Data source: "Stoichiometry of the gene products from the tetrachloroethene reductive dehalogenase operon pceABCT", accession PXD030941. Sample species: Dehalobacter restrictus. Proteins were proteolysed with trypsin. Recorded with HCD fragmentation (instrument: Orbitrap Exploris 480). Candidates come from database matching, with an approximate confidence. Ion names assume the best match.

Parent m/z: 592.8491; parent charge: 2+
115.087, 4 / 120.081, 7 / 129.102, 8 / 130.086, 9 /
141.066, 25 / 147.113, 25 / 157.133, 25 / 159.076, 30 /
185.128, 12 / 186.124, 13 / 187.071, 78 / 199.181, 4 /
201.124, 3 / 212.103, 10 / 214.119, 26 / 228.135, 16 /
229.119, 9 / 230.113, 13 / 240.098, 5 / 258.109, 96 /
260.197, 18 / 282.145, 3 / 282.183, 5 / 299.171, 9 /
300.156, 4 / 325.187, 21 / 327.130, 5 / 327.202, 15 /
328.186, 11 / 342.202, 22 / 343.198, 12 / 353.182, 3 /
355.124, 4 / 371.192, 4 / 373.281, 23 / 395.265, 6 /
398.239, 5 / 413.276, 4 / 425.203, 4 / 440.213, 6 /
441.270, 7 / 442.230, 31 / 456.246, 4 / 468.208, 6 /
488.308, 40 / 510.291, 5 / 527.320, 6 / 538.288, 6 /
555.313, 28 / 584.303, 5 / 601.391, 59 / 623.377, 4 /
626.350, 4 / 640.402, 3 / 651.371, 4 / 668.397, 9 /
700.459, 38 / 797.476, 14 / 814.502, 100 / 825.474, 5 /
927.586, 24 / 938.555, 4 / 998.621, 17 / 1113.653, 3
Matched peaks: y1 (147.113) | y2 (260.197) | y3 (373.281) | y4 (488.308) | y5 (601.391) | y6 (700.459) | y7 (814.502) | y8 (927.586) | y9 (998.621) | y10 (1113.653) | b2 (187.071) | b3 (258.109) | b4 (371.192) | b6 (584.303) | y1-18 (129.102) | y1-17 (130.086) | y7-17 (797.476) | b3-18 (240.098) | b4-18 (353.182) | b5-17 (468.208) | a2 (159.076) | a3 (230.113) | a4 (343.198) | AL-28 internal (157.133) | AL internal (185.128) | NV-28 internal (186.124) | ID-28 internal (201.124) | NV internal (214.119) | LN internal (228.135) | ID internal (229.119) | ALN internal (299.171) | DAL internal (300.156) | LNV internal (327.202) | VID internal (328.186) | IDL internal (342.202) | ALNV internal (398.239) | VIDL internal (441.270) | NVID internal (442.230)
Ranking:
1. ADALNVIDLLK - 0.99
Molecular formula: C53H93N13O17
Calculated monoisotopic mass: 1183.6812 Da
Error: +2.0 ppm
Backbone bonds with an ion: 10 of 10
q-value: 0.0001
Species: Dehalobacter restrictus